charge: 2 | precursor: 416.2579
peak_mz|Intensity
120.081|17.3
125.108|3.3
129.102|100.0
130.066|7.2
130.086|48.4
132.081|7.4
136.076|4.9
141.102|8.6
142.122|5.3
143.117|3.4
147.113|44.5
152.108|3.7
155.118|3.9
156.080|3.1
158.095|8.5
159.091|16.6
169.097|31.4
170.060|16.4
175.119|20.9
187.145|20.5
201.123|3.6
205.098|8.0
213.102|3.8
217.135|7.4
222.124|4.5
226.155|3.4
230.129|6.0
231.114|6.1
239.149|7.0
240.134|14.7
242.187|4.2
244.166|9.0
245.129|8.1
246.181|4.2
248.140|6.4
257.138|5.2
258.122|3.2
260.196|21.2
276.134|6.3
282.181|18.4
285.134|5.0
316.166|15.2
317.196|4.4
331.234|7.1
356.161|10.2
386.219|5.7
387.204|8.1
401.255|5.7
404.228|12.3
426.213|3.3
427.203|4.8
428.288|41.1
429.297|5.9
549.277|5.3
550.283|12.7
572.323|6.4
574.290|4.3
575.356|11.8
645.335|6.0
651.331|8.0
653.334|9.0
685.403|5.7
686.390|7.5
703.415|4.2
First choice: KQFPALK
Est. probability: 0.99
Modifications: none; Mass error: -0.2 ppm; Explained intensity: 54%; Bond coverage: 6 of 6; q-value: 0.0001; Protein's organism: Proteus mirabilis; Stretches of unproven order: none
Annotation: 147.113 -> y1, 260.196 -> y2, 331.234 -> y3, 428.288 -> y4, 575.356 -> y5, 703.415 -> y6, 404.228 -> b3, 572.323 -> b5, 685.403 -> b6, 129.102 -> y1-H2O, 130.086 -> y1-NH3, 242.187 -> y2-H2O, 686.390 -> y6-NH3, 239.149 -> b2-H2O, 240.134 -> b2-NH3, 386.219 -> b3-H2O, 387.204 -> b3-NH3, 282.181 -> internal PAL, 316.166 -> internal FPA, 120.081 -> F immonium

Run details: Organisms in this study: Candida albicans and Proteus mirabilis HI4320. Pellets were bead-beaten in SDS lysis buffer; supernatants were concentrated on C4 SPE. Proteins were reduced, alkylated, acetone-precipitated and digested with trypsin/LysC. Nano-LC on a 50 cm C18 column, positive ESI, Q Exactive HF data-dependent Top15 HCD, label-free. Sample details: strain: HI4320; medium: KBM cell culture medium; treatment: none (unconditioned medium); time: 5 h. The enzyme used for digestion was trypsin. The peptides were measured on Q Exactive HF.